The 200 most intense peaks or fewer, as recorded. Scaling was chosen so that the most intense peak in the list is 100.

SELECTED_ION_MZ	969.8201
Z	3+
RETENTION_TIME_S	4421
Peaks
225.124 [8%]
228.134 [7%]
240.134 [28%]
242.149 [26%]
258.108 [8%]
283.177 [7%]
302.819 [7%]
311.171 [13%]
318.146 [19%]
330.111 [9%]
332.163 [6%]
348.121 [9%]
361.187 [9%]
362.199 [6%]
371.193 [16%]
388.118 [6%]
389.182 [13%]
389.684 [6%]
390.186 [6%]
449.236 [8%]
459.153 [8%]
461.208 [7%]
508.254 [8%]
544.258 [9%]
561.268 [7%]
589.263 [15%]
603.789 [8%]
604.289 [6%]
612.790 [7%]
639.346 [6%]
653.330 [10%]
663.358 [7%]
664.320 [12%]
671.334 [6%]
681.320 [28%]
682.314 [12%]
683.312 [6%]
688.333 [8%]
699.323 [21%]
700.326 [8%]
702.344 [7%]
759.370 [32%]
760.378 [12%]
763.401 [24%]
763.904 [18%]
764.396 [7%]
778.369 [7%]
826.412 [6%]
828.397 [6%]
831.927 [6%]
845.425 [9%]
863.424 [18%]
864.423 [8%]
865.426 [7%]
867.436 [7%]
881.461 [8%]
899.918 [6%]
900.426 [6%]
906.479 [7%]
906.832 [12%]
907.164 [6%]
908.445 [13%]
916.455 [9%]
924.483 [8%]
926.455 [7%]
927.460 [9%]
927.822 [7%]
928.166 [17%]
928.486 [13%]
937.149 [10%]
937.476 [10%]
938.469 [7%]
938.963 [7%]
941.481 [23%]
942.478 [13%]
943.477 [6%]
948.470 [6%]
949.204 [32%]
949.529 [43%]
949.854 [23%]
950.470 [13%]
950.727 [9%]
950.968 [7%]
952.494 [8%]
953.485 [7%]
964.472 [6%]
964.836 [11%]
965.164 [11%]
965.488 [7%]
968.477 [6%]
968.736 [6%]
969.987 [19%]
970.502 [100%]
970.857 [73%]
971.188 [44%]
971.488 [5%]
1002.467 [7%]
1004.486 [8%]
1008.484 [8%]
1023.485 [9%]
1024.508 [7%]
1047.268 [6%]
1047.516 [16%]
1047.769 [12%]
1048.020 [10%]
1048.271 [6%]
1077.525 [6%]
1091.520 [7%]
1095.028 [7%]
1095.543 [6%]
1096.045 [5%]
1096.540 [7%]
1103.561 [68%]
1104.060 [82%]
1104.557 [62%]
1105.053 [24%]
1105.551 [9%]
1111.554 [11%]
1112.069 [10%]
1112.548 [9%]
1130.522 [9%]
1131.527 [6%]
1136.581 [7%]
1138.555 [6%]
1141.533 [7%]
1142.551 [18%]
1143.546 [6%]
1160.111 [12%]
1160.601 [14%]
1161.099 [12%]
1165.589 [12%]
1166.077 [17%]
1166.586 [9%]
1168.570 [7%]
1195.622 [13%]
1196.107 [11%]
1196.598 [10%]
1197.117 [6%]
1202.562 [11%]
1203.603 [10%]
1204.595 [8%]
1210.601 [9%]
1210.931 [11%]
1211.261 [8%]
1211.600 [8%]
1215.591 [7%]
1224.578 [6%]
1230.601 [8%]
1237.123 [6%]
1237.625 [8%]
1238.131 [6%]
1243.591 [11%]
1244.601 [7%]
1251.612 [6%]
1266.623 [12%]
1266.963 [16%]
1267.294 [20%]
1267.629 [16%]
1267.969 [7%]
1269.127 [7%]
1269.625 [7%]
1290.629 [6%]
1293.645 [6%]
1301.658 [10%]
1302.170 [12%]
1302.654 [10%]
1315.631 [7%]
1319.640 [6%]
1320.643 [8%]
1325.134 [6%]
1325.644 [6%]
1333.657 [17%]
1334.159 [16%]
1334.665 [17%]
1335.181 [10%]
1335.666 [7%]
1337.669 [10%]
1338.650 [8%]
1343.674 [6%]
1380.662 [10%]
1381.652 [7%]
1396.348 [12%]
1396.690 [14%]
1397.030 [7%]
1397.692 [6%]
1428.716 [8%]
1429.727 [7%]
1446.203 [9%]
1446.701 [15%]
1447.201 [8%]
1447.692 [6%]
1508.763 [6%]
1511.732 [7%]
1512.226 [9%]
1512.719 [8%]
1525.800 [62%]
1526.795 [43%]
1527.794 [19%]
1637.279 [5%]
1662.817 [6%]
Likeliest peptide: IQEM[Oxidation]ALPMMLAHPPQNLIAQSQSGTGK - very likely
PTMs: oxidation on M4 | Calculated monoisotopic mass: 2906.4453 Da | Mass error: -2.3 ppm | Backbone bonds with an ion: 13 of 26 | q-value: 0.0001 | Measured neutral mass: 2906.438 Da
Labelled peaks: 225.124: y5++; 242.149: b2; 330.111: int. EM[Oxidation]A-H2O; 332.163: int. M[Oxidation]AL; 348.121: int. EM[Oxidation]A; 362.199: y4; 371.193: b3; 449.236: y5; 461.208: int. EM[Oxidation]AL; 544.258: int. PMMLA; 561.268: a5; 589.263: b5; 664.320: y7; 681.320: int. PMMLAH; 702.344: b6; 763.401: y15++; 763.904: y15++ isotope; 831.927: y16++; 845.425: y9-H2O; 863.424: y9; 864.423: y9 isotope; 865.426: y9 2nd isotope; 867.436: y17++; 1095.028: y21-NH3++; 1103.561: y21++; 1104.060: y21++ isotope; 1104.557: y21++ 2nd isotope; 1105.053: y21++ 3rd isotope; 1160.111: y22++; 1195.622: y23++; 1269.127: y24++; 1269.625: y24++ isotope; 1293.645: b24-NH3++; 1301.658: y25-CH4SO++; 1302.170: y25-CH4SO++ isotope; 1325.134: y25-NH3++; 1325.644: y25-NH3++ isotope; 1333.657: y25++; 1334.159: y25++ isotope; 1334.665: y25++ 2nd isotope; 1343.674: b25-H2O++; 1428.716: y14; 1429.727: y14 isotope; 1508.763: y15-NH3; 1525.800: y15; 1526.795: y15 isotope; 1527.794: y15 2nd isotope

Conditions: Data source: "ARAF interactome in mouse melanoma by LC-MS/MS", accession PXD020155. Derived from Mus musculus. The sample was digested using trypsin. Fragment spectra were generated by HCD and measured on Q Exactive HF-X.